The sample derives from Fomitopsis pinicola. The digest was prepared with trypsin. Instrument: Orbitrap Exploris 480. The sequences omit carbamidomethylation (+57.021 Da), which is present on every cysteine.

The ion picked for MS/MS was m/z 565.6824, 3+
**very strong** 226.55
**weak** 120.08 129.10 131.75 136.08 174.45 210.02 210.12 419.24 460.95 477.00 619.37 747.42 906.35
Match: AKPQILLLAGAVTPFR
ID confidence: uncertain, 60%
Observed mass: 1694.025 Da
Matched peaks: 120.08 [Imm-F], 210.12 [y3++], 419.24 [y3], 619.37 [y5], 747.42 [y7]